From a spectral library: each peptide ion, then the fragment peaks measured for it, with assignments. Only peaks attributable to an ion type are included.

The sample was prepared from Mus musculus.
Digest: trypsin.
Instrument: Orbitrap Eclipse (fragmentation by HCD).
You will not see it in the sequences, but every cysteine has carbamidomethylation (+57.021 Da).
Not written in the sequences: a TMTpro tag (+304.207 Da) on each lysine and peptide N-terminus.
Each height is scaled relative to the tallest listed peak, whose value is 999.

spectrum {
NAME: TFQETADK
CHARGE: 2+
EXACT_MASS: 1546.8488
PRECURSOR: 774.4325
M/Z, height, Annotation
120.081, 54, imm F
276.134, 63, internal-FQ
305.215, 403, cleaved tag
378.268, 162, a1
406.263, 577, b1
451.320, 999, y1
525.336, 169, a2
535.319, 62, b2-H2O
553.331, 336, b2
566.347, 395, y2
637.385, 307, y3
653.394, 86, a3
681.390, 449, b3
738.432, 468, y4
765.428, 198, precursor-H2O++
782.439, 101, a4
810.432, 540, b4
849.463, 68, y5-H2O
867.476, 249, y5
883.483, 64, a5
893.468, 53, b5-H2O
911.481, 310, b5
954.524, 52, a6
964.506, 76, b6-H2O
978.508, 93, y6-NH3
982.516, 222, b6
995.533, 194, y6
1079.539, 56, b7-H2O
1097.544, 699, b7
1142.601, 266, y7
}
P(correct): 99%

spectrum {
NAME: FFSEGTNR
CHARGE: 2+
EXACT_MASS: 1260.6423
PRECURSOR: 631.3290
M/Z, height, Annotation
120.081, 112, imm F
158.092, 123, y1-NH3
175.119, 479, y1
272.136, 211, y2-NH3
289.162, 86, y2
305.214, 373, cleaved tag
424.288, 158, a1
429.220, 63, y4-H2O
430.205, 136, y4-NH3
447.231, 999, y4
452.283, 334, b1
576.272, 90, y5
622.322, 89, precursor-H2O++
622.815, 102, precursor-NH3++
646.279, 79, y6-NH3
663.305, 168, y6
668.371, 80, b3-H2O
686.382, 218, b3
787.430, 84, a4
793.345, 79, y7-NH3
810.372, 318, y7
815.425, 233, b4
872.445, 214, b5
973.493, 97, b6
}
P(correct): 99%

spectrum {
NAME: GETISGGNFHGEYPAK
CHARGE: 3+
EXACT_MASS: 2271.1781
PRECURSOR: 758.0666
M/Z, height, Annotation
110.071, 590, imm H
120.081, 188, imm F
195.088, 100, internal-HG
229.093, 52, internal-GGN
305.214, 61, cleaved tag
306.120, 73, internal-HGE-H2O
310.208, 52, y3++
316.125, 79, internal-SGGN
324.130, 108, internal-HGE
451.320, 286, y1
463.286, 50, a2
487.194, 68, internal-HGEY
491.280, 77, b2
522.357, 142, y2
553.301, 67, y7++
592.326, 203, b3
619.410, 999, y3
652.831, 140, b10++
677.414, 52, a4
681.342, 230, b11++
705.410, 303, b4
745.864, 246, b12++
746.364, 303, b12++ iso1
782.473, 312, y4
792.443, 110, b5
827.399, 54, b13++
827.894, 76, b13++ iso1
849.464, 63, b6
906.486, 115, b7
968.536, 341, y6
992.530, 59, a8
1020.527, 434, b8
1105.595, 102, y7
1139.599, 122, a9
1167.595, 255, b9
}
P(correct): 99%

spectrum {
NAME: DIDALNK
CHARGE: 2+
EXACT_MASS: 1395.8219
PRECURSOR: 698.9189
M/Z, height, Annotation
305.215, 504, cleaved tag
420.242, 871, b1
451.320, 633, y1
533.325, 221, b2
548.336, 63, y2-NH3
565.363, 545, y2
648.352, 999, b3
678.447, 323, y3
689.916, 114, precursor-H2O++
690.407, 93, precursor-NH3++
691.395, 107, a4
719.389, 616, b4
749.484, 564, y4
804.478, 126, a5
832.473, 584, b5
864.509, 211, y5
946.515, 296, b6
977.594, 283, y6
}
P(correct): 99%

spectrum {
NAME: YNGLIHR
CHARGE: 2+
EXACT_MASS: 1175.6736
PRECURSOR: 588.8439
M/Z, height, Annotation
110.071, 435, imm H
136.076, 77, imm Y
158.092, 120, y1-NH3
175.119, 999, y1
295.151, 357, y2-NH3
305.214, 110, cleaved tag
312.178, 196, y2
408.236, 100, y3-NH3
425.262, 92, y3
440.283, 83, a1
468.278, 115, b1
579.839, 88, precursor-H2O++
580.330, 168, precursor-NH3++
582.321, 88, b2
595.368, 111, y5
639.342, 391, b3
692.382, 153, y6-NH3
709.409, 92, y6
724.431, 256, a4
752.426, 682, b4
837.518, 59, a5
865.510, 431, b5
}
P(correct): 99%

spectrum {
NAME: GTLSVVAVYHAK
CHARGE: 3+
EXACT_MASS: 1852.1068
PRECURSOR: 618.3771
M/Z, height, Annotation
110.071, 442, imm H
136.076, 230, imm Y
171.113, 58, internal-VA
181.108, 47, internal-HA-CO
209.103, 77, internal-HA
273.135, 69, internal-YH-CO
301.130, 156, internal-YH
305.215, 130, cleaved tag
330.212, 417, y3++
362.237, 55, b1
411.744, 106, y4++
451.321, 727, y1
463.284, 113, b2
522.358, 999, y2
548.374, 43, a3
576.368, 217, b3
645.390, 363, b4-H2O
659.417, 557, y3
663.401, 551, b4
734.474, 79, a5
744.458, 154, b5-H2O
762.469, 809, b5
822.480, 313, y4
861.537, 329, b6
921.548, 78, y5
932.575, 448, b7
992.586, 98, y6
1031.642, 192, b8
1091.655, 61, y7
1194.706, 73, b9
}
P(correct): 99%